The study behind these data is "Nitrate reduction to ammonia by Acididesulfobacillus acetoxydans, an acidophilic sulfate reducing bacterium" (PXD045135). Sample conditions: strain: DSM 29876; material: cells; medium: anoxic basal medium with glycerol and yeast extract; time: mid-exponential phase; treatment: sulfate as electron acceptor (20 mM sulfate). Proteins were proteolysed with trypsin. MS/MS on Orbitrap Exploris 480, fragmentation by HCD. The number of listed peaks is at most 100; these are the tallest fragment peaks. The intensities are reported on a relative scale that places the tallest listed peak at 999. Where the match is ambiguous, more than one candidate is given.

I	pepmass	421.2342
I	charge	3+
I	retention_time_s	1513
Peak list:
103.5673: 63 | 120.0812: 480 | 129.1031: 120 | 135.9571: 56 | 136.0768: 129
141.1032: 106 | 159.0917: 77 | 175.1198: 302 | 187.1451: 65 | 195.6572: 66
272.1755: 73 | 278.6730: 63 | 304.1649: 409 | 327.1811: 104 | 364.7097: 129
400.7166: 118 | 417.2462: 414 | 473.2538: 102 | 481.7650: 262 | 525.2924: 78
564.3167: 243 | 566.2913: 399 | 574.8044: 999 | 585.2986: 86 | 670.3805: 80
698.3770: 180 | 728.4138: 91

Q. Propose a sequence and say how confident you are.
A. LWRGANFLER
Confidence: 99%
Competing matches: n/a

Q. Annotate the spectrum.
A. 120.0812 [Imm-F], 159.0917 [Imm-W], 175.1198 [y1+], 272.1755 [a2+], 304.1649 [y2+], 417.2462 [y3+], 473.2538 [y8-NH3++], 481.7650 [y8++], 564.3167 [y4+], 566.2913 [y9-NH3++], 574.8044 [y9++], 670.3805 [a6+], 698.3770 [b6+]

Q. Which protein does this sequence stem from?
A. NADH-quinone oxidoreductase (DEACI_0889, A0A8S0WHH3), residues 102 to 111.

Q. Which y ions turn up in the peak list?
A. y1, y2, y3, y4, y8 and y9.

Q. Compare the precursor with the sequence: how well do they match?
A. Against the calculated m/z of 421.2315, the error is +6.4 ppm.

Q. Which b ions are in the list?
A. b6.